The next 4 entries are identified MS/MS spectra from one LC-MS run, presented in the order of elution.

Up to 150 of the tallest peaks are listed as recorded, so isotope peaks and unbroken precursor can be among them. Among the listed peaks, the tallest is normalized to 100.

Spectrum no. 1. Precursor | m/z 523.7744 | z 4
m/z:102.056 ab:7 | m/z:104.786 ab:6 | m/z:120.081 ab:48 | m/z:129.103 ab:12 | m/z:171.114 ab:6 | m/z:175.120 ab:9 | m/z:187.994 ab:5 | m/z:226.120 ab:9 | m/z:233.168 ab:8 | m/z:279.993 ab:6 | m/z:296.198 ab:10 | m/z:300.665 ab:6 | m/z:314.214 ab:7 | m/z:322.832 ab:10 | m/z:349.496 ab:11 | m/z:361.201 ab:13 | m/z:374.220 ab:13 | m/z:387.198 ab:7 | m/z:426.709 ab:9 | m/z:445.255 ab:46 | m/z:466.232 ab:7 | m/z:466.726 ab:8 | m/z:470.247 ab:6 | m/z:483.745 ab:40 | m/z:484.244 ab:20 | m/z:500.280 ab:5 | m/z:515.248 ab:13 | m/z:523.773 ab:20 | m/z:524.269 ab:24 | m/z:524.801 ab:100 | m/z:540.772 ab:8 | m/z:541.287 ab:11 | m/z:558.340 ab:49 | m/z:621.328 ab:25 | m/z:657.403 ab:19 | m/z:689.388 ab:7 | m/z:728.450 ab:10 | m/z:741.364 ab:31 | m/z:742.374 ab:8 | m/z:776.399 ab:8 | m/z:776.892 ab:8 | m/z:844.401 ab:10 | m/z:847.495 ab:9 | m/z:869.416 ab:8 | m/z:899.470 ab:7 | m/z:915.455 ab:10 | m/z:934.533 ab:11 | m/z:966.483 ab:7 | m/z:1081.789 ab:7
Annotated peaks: 175.12 [y1 +R]; 541.29 [y5]; 741.36 [y7 +AE]; 869.42 [y8 +Q]; 966.48 [y9 +P]; 483.75 [y9^2]; 322.83 [y9^3]; 540.77 [y10^2 +N]; 899.47 [b7]; 776.40 [b13^2]; 426.71 [y8-NH3^2]; 387.20 [b3-H2O]; 500.28 [b4-H2O]; 915.46 [b16-NH3^2]; 102.06 [a1]; 523.77 [prec^4]; 120.08 [imm. F]; 484.24 [y9^2 13C]; 742.37 [y7 13C]
Candidates, best first:
  EKFLFSFLNPQAETGHAR (90%)

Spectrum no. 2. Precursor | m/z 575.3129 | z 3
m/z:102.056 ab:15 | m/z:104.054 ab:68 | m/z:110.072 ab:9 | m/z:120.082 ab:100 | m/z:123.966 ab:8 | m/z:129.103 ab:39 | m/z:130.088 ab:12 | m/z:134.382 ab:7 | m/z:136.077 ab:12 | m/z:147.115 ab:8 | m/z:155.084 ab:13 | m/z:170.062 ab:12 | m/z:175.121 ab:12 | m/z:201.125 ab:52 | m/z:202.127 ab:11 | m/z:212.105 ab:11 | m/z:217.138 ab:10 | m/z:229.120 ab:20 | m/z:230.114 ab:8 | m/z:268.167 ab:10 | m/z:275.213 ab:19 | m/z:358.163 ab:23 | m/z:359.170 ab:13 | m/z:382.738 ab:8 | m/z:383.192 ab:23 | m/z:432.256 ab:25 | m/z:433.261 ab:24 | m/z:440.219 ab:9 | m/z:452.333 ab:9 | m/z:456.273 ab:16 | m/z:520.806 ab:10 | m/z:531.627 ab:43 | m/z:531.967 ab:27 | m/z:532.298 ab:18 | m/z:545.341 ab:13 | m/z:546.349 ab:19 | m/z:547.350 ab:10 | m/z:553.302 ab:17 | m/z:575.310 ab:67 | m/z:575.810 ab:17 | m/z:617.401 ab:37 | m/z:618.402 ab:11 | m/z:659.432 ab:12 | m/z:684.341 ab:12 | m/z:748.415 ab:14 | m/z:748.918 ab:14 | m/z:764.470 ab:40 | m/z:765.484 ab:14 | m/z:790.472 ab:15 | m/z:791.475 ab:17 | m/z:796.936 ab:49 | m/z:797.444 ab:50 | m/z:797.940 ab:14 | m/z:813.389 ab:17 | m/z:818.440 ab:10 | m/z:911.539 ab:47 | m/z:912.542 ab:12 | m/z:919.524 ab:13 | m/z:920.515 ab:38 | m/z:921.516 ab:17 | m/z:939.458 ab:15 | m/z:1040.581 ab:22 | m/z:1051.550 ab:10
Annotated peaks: 147.12 [y1 +K]; 275.21 [y2 +K]; 617.40 [y5 +TQL]; 764.47 [y6 +F]; 382.74 [y6^2]; 911.54 [y7 +F]; 456.27 [y7^2]; 1040.58 [y8 +E]; 748.42 [y13^2]; 796.94 [y14^2 +P]; 531.63 [y14^3]; 684.34 [b7]; 813.39 [b8 +E]; 129.10 [y1-H2O]; 130.09 [y1-NH3]; 575.31 [prec^3]; 155.08 [PG internal]; 201.13 [LD-CO internal]; 212.11 [TQ-H2O internal]; 229.12 [LD internal]; 230.11 [TQ internal]; 268.17 [PGL internal]; 383.19 [PGLD internal]; 440.22 [PGLDG internal]; 553.30 [PGLDGL internal]; 102.06 [imm. E]; 104.05 [imm. M]; 120.08 [imm. F]; 202.13 [LD-CO internal 13C]; 618.40 [y5 13C]; 748.92 [y13^2 13C]; 797.44 [y14^2 13C]; 797.94 [y14^2 13C2]; 912.54 [y7 13C]
Candidates, best first:
  MPGLDGLEFFTQLKK (99%)

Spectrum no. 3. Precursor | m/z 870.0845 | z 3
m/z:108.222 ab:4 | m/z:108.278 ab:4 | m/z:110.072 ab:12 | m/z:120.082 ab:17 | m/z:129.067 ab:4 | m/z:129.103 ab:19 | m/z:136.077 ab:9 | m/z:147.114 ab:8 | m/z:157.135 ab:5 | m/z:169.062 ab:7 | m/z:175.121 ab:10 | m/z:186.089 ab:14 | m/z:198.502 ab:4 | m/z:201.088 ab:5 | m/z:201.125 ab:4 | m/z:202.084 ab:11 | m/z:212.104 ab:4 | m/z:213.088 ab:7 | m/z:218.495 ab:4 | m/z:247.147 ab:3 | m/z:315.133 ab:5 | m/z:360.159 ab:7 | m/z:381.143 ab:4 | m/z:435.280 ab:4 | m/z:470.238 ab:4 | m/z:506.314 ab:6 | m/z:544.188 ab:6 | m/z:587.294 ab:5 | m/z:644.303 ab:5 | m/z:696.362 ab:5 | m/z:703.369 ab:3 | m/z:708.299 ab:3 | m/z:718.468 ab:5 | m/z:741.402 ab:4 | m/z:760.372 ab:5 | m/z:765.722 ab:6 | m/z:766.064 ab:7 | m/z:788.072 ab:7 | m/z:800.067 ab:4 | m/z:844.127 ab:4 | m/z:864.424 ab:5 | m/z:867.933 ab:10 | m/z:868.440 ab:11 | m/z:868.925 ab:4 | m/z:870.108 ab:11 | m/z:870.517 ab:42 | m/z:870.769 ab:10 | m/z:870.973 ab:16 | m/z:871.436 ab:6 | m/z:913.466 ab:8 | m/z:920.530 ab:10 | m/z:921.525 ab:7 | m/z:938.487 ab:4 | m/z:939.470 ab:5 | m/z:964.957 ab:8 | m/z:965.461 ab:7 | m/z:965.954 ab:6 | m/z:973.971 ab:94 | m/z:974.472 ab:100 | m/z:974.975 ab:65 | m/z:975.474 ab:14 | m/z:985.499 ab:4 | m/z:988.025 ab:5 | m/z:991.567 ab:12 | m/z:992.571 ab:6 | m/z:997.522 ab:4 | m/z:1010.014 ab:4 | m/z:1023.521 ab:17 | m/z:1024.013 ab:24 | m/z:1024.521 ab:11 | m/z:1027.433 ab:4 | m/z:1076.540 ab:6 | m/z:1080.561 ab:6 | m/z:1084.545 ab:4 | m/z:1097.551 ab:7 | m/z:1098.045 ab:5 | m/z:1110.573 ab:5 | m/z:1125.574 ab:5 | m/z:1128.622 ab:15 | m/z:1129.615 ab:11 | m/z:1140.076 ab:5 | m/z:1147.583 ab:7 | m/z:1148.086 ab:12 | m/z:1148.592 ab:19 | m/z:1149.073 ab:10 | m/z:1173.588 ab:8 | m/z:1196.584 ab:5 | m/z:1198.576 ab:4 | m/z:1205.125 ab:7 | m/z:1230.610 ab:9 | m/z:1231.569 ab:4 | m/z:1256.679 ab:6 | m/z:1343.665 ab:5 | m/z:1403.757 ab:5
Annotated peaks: 175.12 [y1 +R]; 435.28 [y3 +FI]; 506.31 [y4 +A]; 718.47 [y6 +LV]; 920.53 [y8 +SD]; 991.57 [y9 +A]; 1128.62 [y10 +H]; 1256.68 [y11 +Q]; 1403.76 [y12 +F]; 867.93 [y15^2 +SED]; 973.97 [y17^2 +PD]; 186.09 [b2 +GQ]; 315.13 [b3 +E]; 169.06 [b2-NH3]; 110.07 [imm. H]; 120.08 [imm. F]; 868.44 [y15^2 13C]; 921.53 [y8 13C]; 974.47 [y17^2 13C]; 974.98 [y17^2 13C2]; 975.47 [y17^2 13C3]; 992.57 [y9 13C]; 1129.62 [y10 13C]
Candidates, best first:
  GQETFVPDSEDFQHASDLVAFIR (99%)

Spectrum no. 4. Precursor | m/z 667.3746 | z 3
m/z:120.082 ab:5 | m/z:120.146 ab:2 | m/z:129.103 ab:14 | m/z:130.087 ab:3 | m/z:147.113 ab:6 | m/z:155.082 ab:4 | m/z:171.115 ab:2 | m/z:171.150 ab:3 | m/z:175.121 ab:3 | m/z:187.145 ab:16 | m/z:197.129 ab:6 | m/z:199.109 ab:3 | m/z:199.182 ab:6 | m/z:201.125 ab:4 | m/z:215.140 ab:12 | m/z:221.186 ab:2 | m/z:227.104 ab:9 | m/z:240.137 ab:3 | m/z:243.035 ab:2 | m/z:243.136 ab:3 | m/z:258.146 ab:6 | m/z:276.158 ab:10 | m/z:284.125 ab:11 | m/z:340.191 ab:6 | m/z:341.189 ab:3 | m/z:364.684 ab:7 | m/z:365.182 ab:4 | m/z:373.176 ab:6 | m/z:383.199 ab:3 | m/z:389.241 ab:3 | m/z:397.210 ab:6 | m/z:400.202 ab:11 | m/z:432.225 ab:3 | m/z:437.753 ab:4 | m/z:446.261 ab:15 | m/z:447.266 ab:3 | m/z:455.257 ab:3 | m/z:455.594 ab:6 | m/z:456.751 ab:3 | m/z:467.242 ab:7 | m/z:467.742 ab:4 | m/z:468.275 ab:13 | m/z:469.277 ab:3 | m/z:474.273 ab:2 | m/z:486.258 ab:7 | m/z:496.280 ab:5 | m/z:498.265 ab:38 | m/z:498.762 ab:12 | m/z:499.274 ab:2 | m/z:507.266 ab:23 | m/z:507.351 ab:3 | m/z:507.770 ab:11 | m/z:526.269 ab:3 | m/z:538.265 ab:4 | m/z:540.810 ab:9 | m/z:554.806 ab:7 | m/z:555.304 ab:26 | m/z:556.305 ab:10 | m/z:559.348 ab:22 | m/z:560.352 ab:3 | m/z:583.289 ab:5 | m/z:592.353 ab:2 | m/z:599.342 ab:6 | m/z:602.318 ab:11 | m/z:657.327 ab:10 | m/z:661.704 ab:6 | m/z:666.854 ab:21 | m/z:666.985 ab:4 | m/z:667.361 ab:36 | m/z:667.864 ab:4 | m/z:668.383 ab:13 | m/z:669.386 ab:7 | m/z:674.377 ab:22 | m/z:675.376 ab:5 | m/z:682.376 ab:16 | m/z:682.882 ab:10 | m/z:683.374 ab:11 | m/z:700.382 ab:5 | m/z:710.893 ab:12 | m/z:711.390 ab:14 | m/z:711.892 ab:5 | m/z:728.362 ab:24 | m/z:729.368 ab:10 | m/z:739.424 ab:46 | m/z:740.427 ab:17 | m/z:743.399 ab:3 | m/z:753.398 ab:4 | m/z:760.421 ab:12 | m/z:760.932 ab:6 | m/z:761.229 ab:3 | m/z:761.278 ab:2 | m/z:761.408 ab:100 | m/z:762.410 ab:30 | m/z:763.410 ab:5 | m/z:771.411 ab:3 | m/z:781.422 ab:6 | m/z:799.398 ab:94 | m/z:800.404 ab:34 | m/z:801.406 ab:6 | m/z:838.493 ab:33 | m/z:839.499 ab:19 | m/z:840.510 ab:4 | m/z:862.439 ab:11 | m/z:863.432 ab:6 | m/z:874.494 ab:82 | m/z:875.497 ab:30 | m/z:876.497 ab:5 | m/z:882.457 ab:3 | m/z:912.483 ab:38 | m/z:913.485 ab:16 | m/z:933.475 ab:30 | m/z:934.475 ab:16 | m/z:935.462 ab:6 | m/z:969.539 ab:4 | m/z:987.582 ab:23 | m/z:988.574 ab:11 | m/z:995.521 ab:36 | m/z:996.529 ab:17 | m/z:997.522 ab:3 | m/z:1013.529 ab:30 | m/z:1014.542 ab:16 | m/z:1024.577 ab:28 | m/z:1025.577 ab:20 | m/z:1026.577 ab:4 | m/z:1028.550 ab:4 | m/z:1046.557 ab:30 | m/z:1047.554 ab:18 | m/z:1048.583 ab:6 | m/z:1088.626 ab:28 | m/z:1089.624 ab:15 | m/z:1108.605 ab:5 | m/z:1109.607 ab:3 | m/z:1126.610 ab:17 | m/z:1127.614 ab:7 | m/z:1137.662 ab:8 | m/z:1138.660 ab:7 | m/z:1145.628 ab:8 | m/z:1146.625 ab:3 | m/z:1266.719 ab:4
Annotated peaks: 147.11 [y1 +K]; 276.16 [y2 +E]; 389.24 [y3 +I]; 446.26 [y4 +G]; 559.35 [y5 +L]; 674.38 [y6 +D]; 761.41 [y7 +S]; 874.49 [y8 +I]; 437.75 [y8^2]; 987.58 [y9 +L]; 1088.63 [y10 +T]; 657.33 [b6]; 728.36 [b7 +A]; 364.68 [b7^2]; 799.40 [b8 +A]; 400.20 [b8^2]; 912.48 [b9 +I]; 456.75 [b9^2]; 1013.53 [b10 +T]; 507.27 [b10^2]; 1126.61 [b11 +L]; 129.10 [y1-H2O]; 130.09 [y1-NH3]; 258.15 [y2-H2O]; 743.40 [y7-H2O]; 592.35 [y11-H2O^2]; 995.52 [b10-H2O]; 498.27 [b10-H2O^2]; 1108.61 [b11-H2O]; 554.81 [b11-H2O^2]; 555.30 [b11-NH3^2]; 661.70 [prec-NH3^3]; 171.12 [LG internal]; 187.15 [IT-CO internal]; 197.13 [IT-H2O internal]; 201.13 [IS internal]; 215.14 [IT internal]; 243.14 [IE internal]; 373.18 [SDLG internal]; 447.27 [y4 13C]; 498.76 [b10-H2O^2 13C]; 507.77 [b10^2 13C]; 560.35 [y5 13C]; 675.38 [y6 13C]; 729.37 [b7 13C]; 762.41 [y7 13C]; 763.41 [y7 13C2]; 800.40 [b8 13C]; 801.41 [b8 13C2]; 875.50 [y8 13C]; 876.50 [y8 13C2]; 913.49 [b9 13C]; 996.53 [b10-H2O 13C]; 1089.62 [y10 13C]; 1109.61 [b11-H2O 13C]; 1127.61 [b11 13C]
Candidates, best first:
  KGQDLDAAITLISDLGIEK (99%)
Probably mixed in: KTSVEGPYALVVGPELWVALSGHVR (4+, m/z 666.87): 175.12 [y1]; 602.32 [b6]; 668.38 [y6]; 739.42 [y7]; 838.49 [y8]; 862.44 [b8]; 933.48 [b9]; 1024.58 [y9]; 1046.56 [b10]; 1137.66 [y10]; 1145.63 [b11]

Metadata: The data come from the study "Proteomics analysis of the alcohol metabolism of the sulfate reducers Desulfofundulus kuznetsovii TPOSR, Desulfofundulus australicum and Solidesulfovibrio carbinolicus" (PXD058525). Digestion was done with trypsin. The instrument in this experiment was Orbitrap Exploris 480; ions were fragmented by HCD.